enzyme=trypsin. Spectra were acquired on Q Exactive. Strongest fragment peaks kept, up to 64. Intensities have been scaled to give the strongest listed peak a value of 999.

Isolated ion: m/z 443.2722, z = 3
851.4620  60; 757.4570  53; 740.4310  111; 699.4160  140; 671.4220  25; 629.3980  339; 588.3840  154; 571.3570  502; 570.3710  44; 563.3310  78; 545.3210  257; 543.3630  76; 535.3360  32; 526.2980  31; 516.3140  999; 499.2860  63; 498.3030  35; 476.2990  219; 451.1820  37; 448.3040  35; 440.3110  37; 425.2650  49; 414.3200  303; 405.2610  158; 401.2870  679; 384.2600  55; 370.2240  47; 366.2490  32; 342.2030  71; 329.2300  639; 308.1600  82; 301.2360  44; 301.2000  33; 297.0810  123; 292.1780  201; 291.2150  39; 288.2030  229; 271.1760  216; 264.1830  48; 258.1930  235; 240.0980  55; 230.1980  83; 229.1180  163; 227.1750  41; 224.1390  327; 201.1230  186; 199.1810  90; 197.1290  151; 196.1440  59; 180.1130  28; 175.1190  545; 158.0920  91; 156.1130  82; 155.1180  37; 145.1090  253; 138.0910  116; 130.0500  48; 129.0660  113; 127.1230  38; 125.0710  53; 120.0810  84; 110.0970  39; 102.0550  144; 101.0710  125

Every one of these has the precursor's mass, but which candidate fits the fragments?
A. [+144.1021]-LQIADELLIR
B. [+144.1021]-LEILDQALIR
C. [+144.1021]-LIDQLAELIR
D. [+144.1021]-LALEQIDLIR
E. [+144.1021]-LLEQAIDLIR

Option D: [+144.1021]-LALEQIDLIR.

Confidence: 0.99
Peak labels:
175.12 y1
288.20 y2
401.29 y3
516.31 y4
629.40 y5
757.46 y6
258.19 b1
329.23 b2
571.36 b4
699.42 b5
158.09 y1-NH3
271.18 y2-NH3
384.26 y3-NH3
498.30 y4-H2O
499.29 y4-NH3
740.43 y6-NH3
370.22 y6-H2O^2+
230.20 a1
301.24 a2
414.32 a3
543.36 a4
671.42 a5
199.18 LI-CO internal
201.12 ID-CO internal
227.18 LI internal
229.12 ID internal
342.20 IDL internal
101.07 imm Q
102.06 imm E
145.11 cleaved tag